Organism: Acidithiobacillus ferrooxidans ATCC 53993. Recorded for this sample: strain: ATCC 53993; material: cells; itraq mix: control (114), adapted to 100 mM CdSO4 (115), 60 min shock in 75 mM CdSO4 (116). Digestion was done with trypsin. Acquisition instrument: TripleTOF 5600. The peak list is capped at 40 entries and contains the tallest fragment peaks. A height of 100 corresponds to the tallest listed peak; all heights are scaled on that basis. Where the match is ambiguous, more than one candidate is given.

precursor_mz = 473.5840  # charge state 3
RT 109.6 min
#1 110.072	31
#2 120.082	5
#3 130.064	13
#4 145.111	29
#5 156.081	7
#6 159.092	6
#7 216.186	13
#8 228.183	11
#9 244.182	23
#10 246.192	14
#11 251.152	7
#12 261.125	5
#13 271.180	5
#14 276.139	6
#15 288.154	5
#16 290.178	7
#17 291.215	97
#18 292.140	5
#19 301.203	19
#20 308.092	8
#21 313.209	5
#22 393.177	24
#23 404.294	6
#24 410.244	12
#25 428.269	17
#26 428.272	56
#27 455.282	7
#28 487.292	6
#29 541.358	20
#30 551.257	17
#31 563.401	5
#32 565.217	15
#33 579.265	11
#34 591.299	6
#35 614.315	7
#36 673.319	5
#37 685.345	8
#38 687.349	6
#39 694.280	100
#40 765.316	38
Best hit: (+144.10)-VC(+45.99)WDAILHK(+144.10) [high]
Elemental formula: C59[13C]6H103N15[15N]2O14S2; Share of listed intensity explained: 65%; Bonds covered: 8 of 8; Protein: Probable inorganic carbon transporter subunit DabA (dabA, B5ERS0); Residues: 255-263; Taxon: Acidithiobacillus ferrooxidans
Peaks accounted for: imm(H) = 110.072, imm(W) = 159.092, a1 = 216.186, b1 = 244.182, int. LH = 251.152, y3^2+ = 271.180, y1 = 291.215, b2 = 393.177, y2 = 428.272, y3 = 541.358, a3 = 551.257, b3 = 579.265, b4 = 694.280, b5 = 765.316